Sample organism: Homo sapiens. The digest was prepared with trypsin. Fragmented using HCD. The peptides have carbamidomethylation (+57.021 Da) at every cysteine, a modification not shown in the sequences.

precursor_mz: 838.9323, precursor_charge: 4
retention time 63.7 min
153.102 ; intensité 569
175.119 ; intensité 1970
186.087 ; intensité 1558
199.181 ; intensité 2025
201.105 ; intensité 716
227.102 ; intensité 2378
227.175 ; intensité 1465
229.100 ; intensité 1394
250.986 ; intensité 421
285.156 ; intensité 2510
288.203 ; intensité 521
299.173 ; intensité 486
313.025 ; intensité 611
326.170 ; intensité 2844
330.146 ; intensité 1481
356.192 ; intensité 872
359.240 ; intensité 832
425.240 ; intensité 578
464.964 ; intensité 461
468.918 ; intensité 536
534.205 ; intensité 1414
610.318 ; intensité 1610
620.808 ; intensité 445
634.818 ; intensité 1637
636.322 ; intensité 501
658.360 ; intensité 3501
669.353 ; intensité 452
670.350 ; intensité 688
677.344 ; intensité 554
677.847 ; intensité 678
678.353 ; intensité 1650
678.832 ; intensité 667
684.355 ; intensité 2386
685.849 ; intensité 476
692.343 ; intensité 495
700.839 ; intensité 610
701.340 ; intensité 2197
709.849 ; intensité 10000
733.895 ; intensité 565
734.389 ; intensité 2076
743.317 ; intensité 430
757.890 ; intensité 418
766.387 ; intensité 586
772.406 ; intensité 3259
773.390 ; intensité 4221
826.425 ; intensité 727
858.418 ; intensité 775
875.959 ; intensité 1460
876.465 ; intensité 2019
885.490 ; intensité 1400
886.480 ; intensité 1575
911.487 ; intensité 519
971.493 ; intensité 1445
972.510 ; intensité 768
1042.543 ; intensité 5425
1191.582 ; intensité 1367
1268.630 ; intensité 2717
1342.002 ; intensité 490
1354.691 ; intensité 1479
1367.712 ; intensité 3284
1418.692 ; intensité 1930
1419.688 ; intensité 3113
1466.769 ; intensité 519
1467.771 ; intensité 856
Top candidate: LLEYMAHIAPEVVGQVAIPMTGM[Oxidation]INGNQAIR
Match probability: 65%
Also possible: LLEYMAHIAPEVVGQVAIPM[Oxidation]TGMINGNQAIR (30%)
The site of the modification is ambiguous.
From protein: Bcl-2-like protein 15 (BCL2L15, Q5TBC7); Taxon: Homo sapiens
Marked peaks for the first candidate: 175.119 y(1), 186.087 int GQ, 199.181 a(2), 201.105 int PM-CO, 227.102 int PE, 227.175 b(2), 229.100 int PM, 285.156 int VGQ, 288.203 y(2), 299.173 int QVA, 326.170 int PEV, 330.146 int PMT, 356.192 int GQVA, 359.240 y(3), 425.240 int PEVV, 534.205 int PMTGM[Oxidation], 610.318 int PEVVGQ, 634.818 b(11)++, 658.360 y(6), 677.847 y(13)-CH4SO++, 684.355 b(12)++, 700.839 y(13)-H2O++, 701.340 y(13)-NH3++, 709.849 y(13)++, 733.895 b(13)++, 734.389 y(14)-CH4SO++, 766.387 y(14)++, 772.406 y(7), 826.425 b(15)++, 858.418 b(7), 875.959 b(16)++, 876.465 b(16)++ 13C, 885.490 y(8), 911.487 b(17)++, 971.493 b(8), 1042.543 b(9), 1268.630 b(11), 1354.691 y(13)-CH4SO, 1367.712 b(12), 1418.692 y(13), 1419.688 y(13) 13C, 1466.769 b(13), 1467.771 y(14)-CH4SO